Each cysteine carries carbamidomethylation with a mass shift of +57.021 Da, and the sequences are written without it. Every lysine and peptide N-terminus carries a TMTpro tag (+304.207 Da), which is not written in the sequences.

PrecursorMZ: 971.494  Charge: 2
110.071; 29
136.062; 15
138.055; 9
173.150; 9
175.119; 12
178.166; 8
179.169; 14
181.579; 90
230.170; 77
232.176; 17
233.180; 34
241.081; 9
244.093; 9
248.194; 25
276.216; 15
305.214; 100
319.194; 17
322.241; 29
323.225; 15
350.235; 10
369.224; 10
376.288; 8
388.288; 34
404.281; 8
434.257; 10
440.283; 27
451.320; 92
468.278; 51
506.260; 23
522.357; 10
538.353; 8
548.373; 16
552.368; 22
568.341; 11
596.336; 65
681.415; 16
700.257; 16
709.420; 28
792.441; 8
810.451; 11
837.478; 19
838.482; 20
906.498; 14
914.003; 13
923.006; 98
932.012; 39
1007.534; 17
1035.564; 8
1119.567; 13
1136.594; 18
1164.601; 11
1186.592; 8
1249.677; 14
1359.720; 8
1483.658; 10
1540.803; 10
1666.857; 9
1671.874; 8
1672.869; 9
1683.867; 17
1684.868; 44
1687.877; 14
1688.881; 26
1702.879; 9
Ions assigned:
cleaved tag 305.214
a1 440.283
y1 451.320
b1 468.278
y2 552.368
a2 568.341
b2 596.336
y3 681.415
b3 709.420
y4-H2O 792.441
y4 810.451
b4 837.478
b4 isotope 838.482
b5-H3PO4 906.498
y6-H3PO4 1007.534
Candidate sequences:
- YQLQS[+79.9663]QEETK 99%
PTMs: phosphorylation on S5; Monoisotopic mass: 1940.9742 Da; Matched intensity: 34%; Taxon: Mus musculus; Measured neutral mass: 1940.973 Da; Residues the ladder does not order: S5-Q6

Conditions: The analysed material came from Mus musculus. Sample details: material: bone marrow-derived macrophages. The sample was digested using trypsin. Acquired on Orbitrap Eclipse with HCD.